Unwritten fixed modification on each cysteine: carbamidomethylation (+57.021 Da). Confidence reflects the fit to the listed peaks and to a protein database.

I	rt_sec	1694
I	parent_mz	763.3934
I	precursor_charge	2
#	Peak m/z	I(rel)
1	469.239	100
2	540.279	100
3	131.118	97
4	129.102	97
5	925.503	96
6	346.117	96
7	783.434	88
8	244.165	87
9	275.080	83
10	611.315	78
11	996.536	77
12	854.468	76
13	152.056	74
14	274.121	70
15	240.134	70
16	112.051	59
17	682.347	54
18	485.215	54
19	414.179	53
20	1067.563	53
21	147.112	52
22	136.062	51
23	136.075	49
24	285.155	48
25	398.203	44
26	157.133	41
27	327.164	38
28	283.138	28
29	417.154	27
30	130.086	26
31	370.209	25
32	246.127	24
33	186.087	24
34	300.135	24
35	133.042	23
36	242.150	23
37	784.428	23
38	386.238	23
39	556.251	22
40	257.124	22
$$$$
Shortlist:
1. LCGGAAAAAP[+15.9949]AAAAAAPK (favoured)
Observed mass: 1524.772 Da
Matched peaks: {"147.112": "y1", "244.165": "y2", "386.238": "y4", "783.434": "y9", "854.468": "y10", "925.503": "y11", "996.536": "y12", "1067.563": "y13", "274.121": "b2", "129.102": "y1-H2O", "130.086": "y1-NH3", "246.127": "a2", "186.087": "int(GGA)", "240.134": "int(AAP)", "257.124": "int(GGAA)", "275.080": "int(CGG)", "285.155": "int(AAAA)", "327.164": "int(AAAP[+15.9949])", "346.117": "int(CGGA)", "398.203": "int(P[+15.9949]AAAA)", "469.239": "int(P[+15.9949]AAAAA)", "133.042": "imm C(cam)"}

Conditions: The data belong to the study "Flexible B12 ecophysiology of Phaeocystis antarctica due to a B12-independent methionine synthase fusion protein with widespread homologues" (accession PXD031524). Taxon: Phaeocystis antarctica. Proteins were proteolysed with trypsin. Instrument used: Q Exactive.